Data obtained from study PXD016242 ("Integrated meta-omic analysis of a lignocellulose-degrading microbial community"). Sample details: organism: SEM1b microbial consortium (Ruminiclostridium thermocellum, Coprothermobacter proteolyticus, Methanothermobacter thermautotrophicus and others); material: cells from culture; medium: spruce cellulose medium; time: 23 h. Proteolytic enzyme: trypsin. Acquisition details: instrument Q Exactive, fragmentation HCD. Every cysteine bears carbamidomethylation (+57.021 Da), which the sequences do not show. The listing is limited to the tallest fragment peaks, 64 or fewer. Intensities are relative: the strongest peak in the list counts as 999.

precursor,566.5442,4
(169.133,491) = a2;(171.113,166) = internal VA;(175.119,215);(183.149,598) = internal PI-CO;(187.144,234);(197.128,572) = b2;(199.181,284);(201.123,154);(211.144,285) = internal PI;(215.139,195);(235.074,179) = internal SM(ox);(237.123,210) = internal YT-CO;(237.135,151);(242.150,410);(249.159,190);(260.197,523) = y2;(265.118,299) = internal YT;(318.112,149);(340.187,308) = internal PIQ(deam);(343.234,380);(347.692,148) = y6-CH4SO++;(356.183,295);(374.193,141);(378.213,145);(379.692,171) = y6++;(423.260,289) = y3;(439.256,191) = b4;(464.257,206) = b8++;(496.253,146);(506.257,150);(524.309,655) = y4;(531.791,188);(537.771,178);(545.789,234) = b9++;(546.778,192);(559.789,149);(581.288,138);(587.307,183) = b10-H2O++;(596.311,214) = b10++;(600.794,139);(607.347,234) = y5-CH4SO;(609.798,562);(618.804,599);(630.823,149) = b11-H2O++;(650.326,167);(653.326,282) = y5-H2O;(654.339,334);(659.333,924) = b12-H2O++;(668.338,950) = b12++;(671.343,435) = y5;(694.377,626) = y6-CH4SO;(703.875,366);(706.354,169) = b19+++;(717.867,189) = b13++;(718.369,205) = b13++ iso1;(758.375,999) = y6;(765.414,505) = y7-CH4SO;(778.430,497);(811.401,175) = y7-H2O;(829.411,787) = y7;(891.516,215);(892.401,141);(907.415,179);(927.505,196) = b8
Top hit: VPIQ(deam)LHTHYTSGVASM(ox)TYLK
Estimated confidence: 95%
Calculated mass: 2262.1355 Da
Cleavages seen: 13 of 19